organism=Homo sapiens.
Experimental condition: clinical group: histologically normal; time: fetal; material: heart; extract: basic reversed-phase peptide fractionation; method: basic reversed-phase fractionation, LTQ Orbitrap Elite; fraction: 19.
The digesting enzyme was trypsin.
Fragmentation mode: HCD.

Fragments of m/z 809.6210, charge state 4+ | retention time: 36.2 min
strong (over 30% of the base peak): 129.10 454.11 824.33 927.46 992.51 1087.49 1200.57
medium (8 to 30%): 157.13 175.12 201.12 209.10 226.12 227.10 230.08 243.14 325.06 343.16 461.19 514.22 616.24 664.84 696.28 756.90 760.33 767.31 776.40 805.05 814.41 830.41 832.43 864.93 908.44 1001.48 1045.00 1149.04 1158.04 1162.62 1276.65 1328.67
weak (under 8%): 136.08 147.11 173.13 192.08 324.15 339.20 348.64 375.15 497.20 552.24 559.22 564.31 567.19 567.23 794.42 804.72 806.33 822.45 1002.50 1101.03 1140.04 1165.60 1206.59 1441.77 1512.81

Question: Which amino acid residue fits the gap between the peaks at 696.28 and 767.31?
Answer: The spacing comes out at 71.03. That corresponds to alanine (A), residue mass 71.04.

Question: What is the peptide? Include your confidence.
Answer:
  AHPNM[Oxidation]EAGPPESGESTDALKLC[Carbamidomethyl]PHEEFLR (99%)

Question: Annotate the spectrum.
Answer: 175.12 (y1), 564.31 (y4), 830.41 (y6), 927.46 (y7), 1087.49 (y8), 1200.57 (y9), 1328.67 (y10), 664.84 (y10^2), 756.90 (y12^2), 814.41 (y13^2), 864.93 (y14^2), 908.44 (y15^2), 1001.48 (y17^2), 1045.00 (y18^2), 1158.04 (y20^2), 804.72 (y21^3), 209.10 (b2), 567.23 (b5), 696.28 (b6), 348.64 (b6^2), 767.31 (b7), 824.33 (b8), 461.19 (b9^2), 1149.04 (y20-H2O^2), 375.15 (b7-H2O^2), 760.33 (b8-CH4SO), 806.33 (b8-H2O), 226.12 (int(AGP)), 227.10 (int(PE)), 324.15 (int(PPE)), 559.22 (int(PNM[Oxidation]EA)), 616.24 (int(PNM[Oxidation]EAG)), 805.05 (y21^3 isotope)

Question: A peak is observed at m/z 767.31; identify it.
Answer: At m/z 767.31 the ion is b7, which denotes the first 7 residues (AHPNMEA), charge 1+.